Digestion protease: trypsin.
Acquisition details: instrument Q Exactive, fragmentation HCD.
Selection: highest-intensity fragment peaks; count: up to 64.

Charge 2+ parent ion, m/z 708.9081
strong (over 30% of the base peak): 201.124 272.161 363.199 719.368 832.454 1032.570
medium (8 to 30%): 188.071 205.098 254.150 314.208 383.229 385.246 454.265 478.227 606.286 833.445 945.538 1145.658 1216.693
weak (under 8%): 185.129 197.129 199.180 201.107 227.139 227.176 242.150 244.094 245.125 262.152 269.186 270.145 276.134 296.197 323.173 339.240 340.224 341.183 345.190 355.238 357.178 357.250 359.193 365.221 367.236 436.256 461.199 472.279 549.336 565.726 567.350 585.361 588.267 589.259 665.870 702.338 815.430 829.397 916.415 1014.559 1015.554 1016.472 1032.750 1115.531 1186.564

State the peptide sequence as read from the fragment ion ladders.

With m/z 708.9081 and charge 2+, the precursor has a neutral mass of 1415.802 Da.

Take water plus a proton (19.018) as the start and read the y series from the C-terminus:
y2 262.152: +243.134 = maybe D + K, or R + S; order not shown
y3 363.199: +101.047 = T
y4 478.227: +115.028 = D
y5 606.286: +128.059 = Q
y6 719.368: +113.082 = L/I
y7 832.454: +113.086 = L/I
y8 945.538: +113.084 = L/I
y9 1032.570: +87.032 = S
y10 1145.658: +113.088 = L/I
y11 1216.693: +71.035 = A
From the final y ion to the whole peptide (MH+): 200.12 = maybe L/I + S, or T + V; order not shown

The b series goes from the N-terminus, and its starting value is a proton (1.007):
b2 201.124: +200.117 = maybe L/I + S, or T + V; order not shown
b3 272.161: +71.037 = A
b4 385.246: +113.085 = L/I
b5 472.279: +87.033 = S
b6 585.361: +113.082 = L/I

The steps fix (200.117 Da)ALSLLLQDT(243.134 Da), where a mass stands for residues that they leave open. Read L as L or I.

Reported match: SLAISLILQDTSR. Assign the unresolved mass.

SL weighs 200.116, for the gap of 200.117.
SR weighs 243.133, for the gap of 243.134.
Calculated mass 1415.798 Da; observed 1415.802 Da.

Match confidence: confident
Assignments: 262.152 (y2), 363.199 (y3), 478.227 (y4), 606.286 (y5), 719.368 (y6), 832.454 (y7), 945.538 (y8), 1032.570 (y9), 1145.658 (y10), 1216.693 (y11), 201.124 (b2), 272.161 (b3), 385.246 (b4), 472.279 (b5), 585.361 (b6), 245.125 (y2-NH3), 345.190 (y3-H2O), 461.199 (y4-NH3), 589.259 (y5-NH3), 702.338 (y6-NH3), 815.430 (y7-NH3), 1014.559 (y9-H2O), 1015.554 (y9-NH3), 254.150 (b3-H2O), 367.236 (b4-H2O), 454.265 (b5-H2O), 567.350 (b6-H2O), 357.250 (a4), 185.129 (int. LA), 199.180 (int. LI-CO), 227.176 (int. LI), 242.150 (int. LQ), 244.094 (int. QD), 296.197 (int. ISL-H2O), 314.208 (int. ISL), 355.238 (int. ILQ), 357.178 (int. LQD)